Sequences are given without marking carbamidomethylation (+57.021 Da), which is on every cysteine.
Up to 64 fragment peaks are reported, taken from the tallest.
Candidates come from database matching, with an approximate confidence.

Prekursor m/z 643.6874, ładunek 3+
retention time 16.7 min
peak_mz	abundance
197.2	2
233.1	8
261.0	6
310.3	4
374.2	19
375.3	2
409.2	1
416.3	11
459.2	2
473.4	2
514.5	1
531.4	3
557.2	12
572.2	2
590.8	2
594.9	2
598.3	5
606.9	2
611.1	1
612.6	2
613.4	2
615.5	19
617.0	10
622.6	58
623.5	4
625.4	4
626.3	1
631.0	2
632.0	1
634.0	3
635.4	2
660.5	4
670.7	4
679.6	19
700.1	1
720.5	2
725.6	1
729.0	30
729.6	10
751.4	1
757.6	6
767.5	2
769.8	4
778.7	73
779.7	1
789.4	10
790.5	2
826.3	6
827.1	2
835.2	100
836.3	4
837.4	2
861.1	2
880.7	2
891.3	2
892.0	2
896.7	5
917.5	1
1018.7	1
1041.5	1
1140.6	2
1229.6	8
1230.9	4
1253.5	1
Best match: M[Oxidation]IIVVKPNTKEEDIQR (almost certain, 99%)
Chemical formula: C83H145N23O27S
Calculated mass: 1928.0401 Da
Precursor mass error: +0.1 ppm
Bond coverage: 9 of 15
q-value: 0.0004
Source protein: 3-deoxy-7-phosphoheptulonate synthase (aroF, A0A1F2PIE3)
Residues: 1-16
Order not shown by the fragments: M1-I2, P7-K10, I14-R16
Annotated peaks:
  233.1 a2
  261.0 b2
  374.2 b3
  375.3 b3+i
  416.3 y3
  473.4 b4
  531.4 y4
  557.2 y14³⁺
  615.5 y10²⁺
  635.4 b11²⁺
  679.6 y11²⁺
  729.0 y12²⁺
  757.6 b13²⁺
  778.7 y13²⁺
  789.4 y6
  790.5 y6+i
  835.2 y14²⁺
  1140.6 b10
  1229.6 y10

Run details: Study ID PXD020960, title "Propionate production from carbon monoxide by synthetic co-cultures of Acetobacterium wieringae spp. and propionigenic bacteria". The study's record names Acetobacterium wieringae and Anaerotignum neopropionicum DSM 3847. Conditions of this sample: strain: Acetobacterium wieringae strain JM + Anaerotignum neopropionicum DSM 3847; material: cell pellet; treatment: carbon monoxide with 20 mM acetate; medium: basal medium with 1 mM formate, 0.1 g/L yeast extract, 20 mM acetate, CO/N2/CO2 (50:30:20) headspace; time: day 4; extract: SDS lysate, in-gel trypsin digest; fraction: gel slice 2. Protease for the digest: trypsin. MS/MS on LTQ Orbitrap, fragmentation by CID. MS2 resolution: low (0.5 m/z tolerance).